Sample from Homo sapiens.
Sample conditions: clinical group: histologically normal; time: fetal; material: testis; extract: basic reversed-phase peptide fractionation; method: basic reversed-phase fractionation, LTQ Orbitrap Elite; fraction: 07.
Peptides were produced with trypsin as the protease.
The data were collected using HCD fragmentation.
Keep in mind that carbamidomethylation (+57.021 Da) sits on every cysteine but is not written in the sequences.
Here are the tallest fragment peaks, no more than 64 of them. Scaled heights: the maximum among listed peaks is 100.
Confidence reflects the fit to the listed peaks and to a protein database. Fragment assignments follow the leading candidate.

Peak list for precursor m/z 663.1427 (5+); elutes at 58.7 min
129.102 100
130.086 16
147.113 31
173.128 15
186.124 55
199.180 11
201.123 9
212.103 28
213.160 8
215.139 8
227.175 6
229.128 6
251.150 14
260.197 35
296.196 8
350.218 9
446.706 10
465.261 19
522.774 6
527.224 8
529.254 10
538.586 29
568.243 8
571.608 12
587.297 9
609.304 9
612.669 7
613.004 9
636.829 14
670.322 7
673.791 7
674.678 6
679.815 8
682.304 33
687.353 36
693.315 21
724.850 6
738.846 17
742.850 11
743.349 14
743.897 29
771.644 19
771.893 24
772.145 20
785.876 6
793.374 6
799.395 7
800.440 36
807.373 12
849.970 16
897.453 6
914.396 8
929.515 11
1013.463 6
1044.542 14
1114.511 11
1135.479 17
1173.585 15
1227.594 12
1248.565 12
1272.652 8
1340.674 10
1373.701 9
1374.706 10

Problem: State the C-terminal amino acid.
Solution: K = lysine.

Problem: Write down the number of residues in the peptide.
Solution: 28 residues in total.

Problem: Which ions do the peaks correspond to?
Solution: 147.11 (y1+ +K), 260.20 (y2+ +I), 929.52 (y8+), 465.26 (y8++), 1044.54 (y9+ +D), 522.77 (y9++), 1173.59 (y10+ +E), 587.30 (y10++), 1272.65 (y11+ +V), 636.83 (y11++), 1373.70 (y12+ +T), 687.35 (y12++), 743.90 (y13++ +I), 800.44 (y14++ +L), 849.97 (y15++ +V), 612.67 (y16+++ +H), 229.13 (b2+ +(+43.01)-GK), 446.71 (b7++), 1248.57 (b10+ +LNE), 682.30 (b11++ +D), 738.85 (b12++ +L), 807.37 (b13++ +H), 538.59 (b13+++), 571.61 (b14+++ +V), 609.30 (b15+++ +L), 1227.59 (b21++), 129.10 (y1-H2O+), 130.09 (y1-NH3+), 212.10 (b2-NH3+), 673.79 (b11-NH3++), 173.13 (int(TV-CO)), 199.18 (int(LI-CO)), 201.12 (int(TV)), 213.16 (int(VL)), 215.14 (int(IT)), 227.18 (int(LI)), 251.15 (int(HL)), 350.22 (int(LHV)), 527.22 (int(PNWE)), 613.00 (y16+++ isotope), 1374.71 (y12+ isotope)

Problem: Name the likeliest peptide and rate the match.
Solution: (+43.01)-GKPNWEHLNEDLHVLITVEDAQNRAEIK 0.99

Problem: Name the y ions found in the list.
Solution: y1, y2, y8, y9, y10, y11, y12, y13, y14, y15 and y16.

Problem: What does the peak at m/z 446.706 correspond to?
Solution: mz=446.706; ion=b7++; description=the first 7 residues (GKPNWEH), charge 2+

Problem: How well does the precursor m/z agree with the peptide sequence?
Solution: Using the theoretical m/z of 663.1412, one obtains an error of +2.3 ppm.